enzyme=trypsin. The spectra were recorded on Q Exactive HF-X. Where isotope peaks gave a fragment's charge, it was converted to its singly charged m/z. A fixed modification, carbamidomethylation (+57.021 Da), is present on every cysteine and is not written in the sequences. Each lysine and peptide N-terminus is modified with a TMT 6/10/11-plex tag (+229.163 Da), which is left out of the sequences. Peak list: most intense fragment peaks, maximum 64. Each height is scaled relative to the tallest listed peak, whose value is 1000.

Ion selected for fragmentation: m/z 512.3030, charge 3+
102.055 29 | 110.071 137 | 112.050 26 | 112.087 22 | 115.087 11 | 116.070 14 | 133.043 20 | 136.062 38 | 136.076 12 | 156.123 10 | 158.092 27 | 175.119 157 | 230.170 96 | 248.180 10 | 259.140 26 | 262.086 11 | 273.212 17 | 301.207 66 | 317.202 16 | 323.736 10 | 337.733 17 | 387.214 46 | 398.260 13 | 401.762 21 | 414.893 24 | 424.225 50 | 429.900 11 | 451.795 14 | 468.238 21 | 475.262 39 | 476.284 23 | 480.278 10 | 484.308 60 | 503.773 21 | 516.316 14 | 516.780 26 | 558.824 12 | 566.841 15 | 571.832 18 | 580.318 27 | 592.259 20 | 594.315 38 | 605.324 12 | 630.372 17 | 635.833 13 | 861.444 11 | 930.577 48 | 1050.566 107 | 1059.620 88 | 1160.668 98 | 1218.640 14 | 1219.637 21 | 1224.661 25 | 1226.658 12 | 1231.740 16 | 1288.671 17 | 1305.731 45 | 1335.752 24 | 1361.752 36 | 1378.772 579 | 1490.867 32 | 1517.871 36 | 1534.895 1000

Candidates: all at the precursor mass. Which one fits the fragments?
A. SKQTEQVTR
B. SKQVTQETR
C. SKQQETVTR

Answer: C
The matched b and y ions number 7 for A, 6 for B and 11 for C.

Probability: 0.99
Assignments: Imm-E 102.06 | Imm-R-NH3 112.09 | y_1-NH3 158.09 | y_1 175.12 | intact tag 230.17 | y_2-NH3 259.14 | b_1 317.20 | b_2(2+) 337.73 | b_3(2+) 401.76 | y_4 476.28 | b_6-H2O(2+) 571.83 | y_5 605.32 | b_7(2+) 630.37 | y_7 861.44 | b_4 930.58 | b_5 1059.62 | b_6 1160.67 | p 1534.90